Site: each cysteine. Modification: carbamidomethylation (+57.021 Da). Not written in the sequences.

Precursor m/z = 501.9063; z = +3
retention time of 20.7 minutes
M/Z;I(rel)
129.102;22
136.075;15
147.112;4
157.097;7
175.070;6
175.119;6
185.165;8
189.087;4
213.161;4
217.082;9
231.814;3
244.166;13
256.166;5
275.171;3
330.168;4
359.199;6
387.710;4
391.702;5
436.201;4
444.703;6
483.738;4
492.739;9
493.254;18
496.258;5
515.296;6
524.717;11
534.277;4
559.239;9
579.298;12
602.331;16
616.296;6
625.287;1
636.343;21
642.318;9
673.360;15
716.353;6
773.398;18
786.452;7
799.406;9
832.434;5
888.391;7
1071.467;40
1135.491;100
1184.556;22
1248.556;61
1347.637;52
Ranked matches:
  GVVISCGDHTVM[Oxidation]GR (confidence 99%)
Calculated mass: 1502.6970 Da | Mass error: +0.1 ppm | Bonds covered: 7 of 13 | Neutral mass: 1502.697 Da | Residues whose order the peaks leave open: G1-V2, I4-S5, G7-D8, T10-G13
Labelled peaks: 129.102 [a2], 157.097 [b2], 175.119 [y1], 256.166 [b3], 444.703 [y8 2+], 515.296 [y5-CH4SO], 524.717 [y9 2+], 559.239 [y10-H2O 2+], 579.298 [y5], 716.353 [y6], 888.391 [y8], 1071.467 [y10-CH4SO], 1184.556 [y11-CH4SO], 1248.556 [y11], 1347.637 [y12]

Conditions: Sample organism: Drosophila melanogaster. Sample details: strain: S2 cells; material: nuclear extract; extract: immunoprecipitation eluate. The protein sample was treated with trypsin for digestion. Run on Orbitrap Fusion Lumos.